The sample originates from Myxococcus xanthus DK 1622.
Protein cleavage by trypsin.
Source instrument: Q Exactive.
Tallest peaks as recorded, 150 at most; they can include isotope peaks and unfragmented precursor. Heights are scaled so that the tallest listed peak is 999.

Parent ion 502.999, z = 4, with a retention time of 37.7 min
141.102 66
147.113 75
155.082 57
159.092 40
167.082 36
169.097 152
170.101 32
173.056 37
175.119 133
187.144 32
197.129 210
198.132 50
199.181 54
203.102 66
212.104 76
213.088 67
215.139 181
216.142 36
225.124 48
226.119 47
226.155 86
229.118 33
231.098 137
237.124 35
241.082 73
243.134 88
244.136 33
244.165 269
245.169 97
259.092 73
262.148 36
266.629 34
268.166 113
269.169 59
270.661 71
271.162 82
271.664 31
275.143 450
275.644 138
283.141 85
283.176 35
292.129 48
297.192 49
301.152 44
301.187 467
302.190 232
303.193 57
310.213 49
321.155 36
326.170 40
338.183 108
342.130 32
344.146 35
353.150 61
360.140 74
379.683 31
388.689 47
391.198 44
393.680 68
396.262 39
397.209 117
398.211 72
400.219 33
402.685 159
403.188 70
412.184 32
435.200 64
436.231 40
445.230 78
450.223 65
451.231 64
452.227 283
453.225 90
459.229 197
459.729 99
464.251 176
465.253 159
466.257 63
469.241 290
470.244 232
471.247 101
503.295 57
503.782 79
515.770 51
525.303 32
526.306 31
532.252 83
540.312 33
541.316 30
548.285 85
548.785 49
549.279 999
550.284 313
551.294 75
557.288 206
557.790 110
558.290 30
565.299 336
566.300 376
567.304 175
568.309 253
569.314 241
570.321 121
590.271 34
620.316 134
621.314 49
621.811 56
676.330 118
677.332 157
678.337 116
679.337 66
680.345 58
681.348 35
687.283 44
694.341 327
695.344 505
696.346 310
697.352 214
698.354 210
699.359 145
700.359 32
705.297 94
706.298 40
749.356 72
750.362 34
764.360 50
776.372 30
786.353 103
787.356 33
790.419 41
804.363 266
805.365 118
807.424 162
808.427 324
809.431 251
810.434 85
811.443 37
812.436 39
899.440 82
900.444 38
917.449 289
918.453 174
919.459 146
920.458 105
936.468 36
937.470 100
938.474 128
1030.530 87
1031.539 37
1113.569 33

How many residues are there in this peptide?
Number of residues: 17.

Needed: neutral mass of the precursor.
2007.967 Da. Working: subtract the proton mass 1.00728 from the m/z, then multiply by 4.

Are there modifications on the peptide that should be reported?
None to report.

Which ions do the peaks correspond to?
| m/z | ion |
|---|---|
| 549.279 | y4 |
| 695.344 | b12^2 |
| 275.143 | y4^2 |
| 566.300 | b10^2 |
| 550.284 | y4 iso1 |
| 917.449 | b8 |
| 452.227 | y3 |
| 804.363 | b7 |
| 197.129 | internal IT-H2O |
| 557.288 | b10-H2O^2 |
| 459.229 | b8^2 |
| 215.139 | internal IT |
| 918.453 | b8 iso1 |
| 402.685 | b7^2 |
| 169.097 | internal AP |
| 919.459 | b8 iso2 |
| 275.644 | y4^2 iso1 |
| 231.098 | internal TE |
| 620.316 | y5 |
| 175.119 | y1 |
| 805.365 | b7 iso1 |
| 557.790 | b10-H2O^2 iso1 |
| 338.183 | y2 |
| 920.458 | b8 iso3 |
| 786.353 | b7-H2O |
| 459.729 | b8^2 iso1 |
| 705.297 | b6 |
| 1030.530 | b9 |
| 283.141 | internal APN |
| 532.252 | y4-NH3 |
| 899.440 | b8-H2O |
| 212.104 | internal PN |
| 360.140 | internal TEE |
| 241.082 | internal EE-H2O |
| 259.092 | internal EE |
| 749.356 | y6 |
| 403.188 | b7^2 iso1 |
| 393.680 | b7-H2O^2 |
| 213.088 | internal TE-H2O |
| 141.102 | internal AP-CO |
| 203.102 | internal TE-CO |
| 450.223 | b8-H2O^2 |
| 435.200 | b4-H2O |
| 451.231 | internal VHDV |
| 353.150 | b6^2 |
| 621.811 | b11-H2O^2 |
| 515.770 | b9^2 |
| 198.132 | internal IT-H2O iso1 |
| 621.314 | y5 iso1 |
| 687.283 | b6-H2O |
| 706.298 | b6 iso1 |
| 900.444 | b8-H2O iso1 |
| 1031.539 | b9 iso1 |
| 321.155 | y2-NH3 |
| 216.142 | internal IT iso1 |
| 344.146 | b6-H2O^2 |
| 266.629 | y4-NH3^2 |
| 750.362 | y6 iso1 |
| 590.271 | b5 |
| 1113.569 | b10-H2O |
| 787.356 | b7-H2O iso1 |
| 170.101 | internal AP iso1 |
| 412.184 | internal EAPN |
| 342.130 | internal TEE-H2O |
| 187.144 | internal IT-CO |
| 558.290 | b10-H2O^2 iso2 |
| 776.372 | a7 |

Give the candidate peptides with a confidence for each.
ESHVHDVIITEEAPNYR, very strong, 99%
Apparently also in the isolation window: GDKPAVELETYGPK (3+, m/z 501.93): y1 147.113, b2 173.056, y2 244.165, b3 301.152, y3 301.187, y4 464.251, b5 469.241, y5 565.299, b6 568.309, y6 694.341, b7 697.352, y7 807.424, b8 810.434, y8 936.468